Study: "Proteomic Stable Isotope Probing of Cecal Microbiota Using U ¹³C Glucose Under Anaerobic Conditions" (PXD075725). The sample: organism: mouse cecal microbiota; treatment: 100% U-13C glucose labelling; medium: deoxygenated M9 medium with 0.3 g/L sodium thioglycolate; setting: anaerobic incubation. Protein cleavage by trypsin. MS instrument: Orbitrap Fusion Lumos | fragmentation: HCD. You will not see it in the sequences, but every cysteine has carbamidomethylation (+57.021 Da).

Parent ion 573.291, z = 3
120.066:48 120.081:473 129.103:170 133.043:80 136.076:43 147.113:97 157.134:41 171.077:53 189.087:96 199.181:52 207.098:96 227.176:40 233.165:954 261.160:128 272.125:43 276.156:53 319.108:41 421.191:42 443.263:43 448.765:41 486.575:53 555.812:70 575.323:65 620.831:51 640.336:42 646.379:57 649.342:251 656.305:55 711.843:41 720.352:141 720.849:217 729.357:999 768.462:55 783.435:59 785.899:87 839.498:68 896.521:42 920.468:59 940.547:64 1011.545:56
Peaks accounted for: y12++ (729.357) | a2 (233.165) | imm. F (120.081) | y11++ (649.342) | y12-NH3++ (720.849) | y1-H2O (129.103) | y12-H2O++ (720.352) | b2 (261.160) | y1 (147.113) | y13++ (785.899) | imm. C(cam) (133.043) | y6 (783.435) | y5 (646.379) | y8 (1011.545) | y2 (276.156) | y12+++ (486.575) | y10++ (620.831) | y11-H2O++ (640.336) | y7 (896.521) | b3 (421.191) | y7++ (448.765) | internal CGT (319.108)
Assignment: FICGTQDLHKELEK - 0.99
Share of listed intensity explained: 80%; Cleavages seen: 10 of 13; Measured neutral mass: 1716.851 Da; Residues whose order the peaks leave open: T5-Q6, K10-L12